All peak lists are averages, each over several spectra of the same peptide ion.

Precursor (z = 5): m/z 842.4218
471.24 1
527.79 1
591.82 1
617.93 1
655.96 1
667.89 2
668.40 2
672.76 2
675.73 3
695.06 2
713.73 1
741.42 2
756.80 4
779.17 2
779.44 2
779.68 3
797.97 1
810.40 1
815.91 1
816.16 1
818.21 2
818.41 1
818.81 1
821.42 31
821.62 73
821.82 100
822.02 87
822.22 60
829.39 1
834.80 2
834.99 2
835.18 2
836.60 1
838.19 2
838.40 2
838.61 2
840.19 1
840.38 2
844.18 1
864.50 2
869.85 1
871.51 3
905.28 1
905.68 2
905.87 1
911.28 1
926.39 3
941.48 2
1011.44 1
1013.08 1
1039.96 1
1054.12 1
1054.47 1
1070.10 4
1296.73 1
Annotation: 617.93 b16 3+; 672.76 b11 2+; 756.80 b13 2+; 869.85 b15 2+; 926.39 b16 2+; 1011.44 b18 2+; 1039.96 b19 2+
Peptide matches:
1. SC(cam)DKTHTC(cam)PPC(cam)PAPELLGGPSVFLFPPKPKDTLM(cam)ISR [0.55]

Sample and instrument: Fragmentation used: HCD.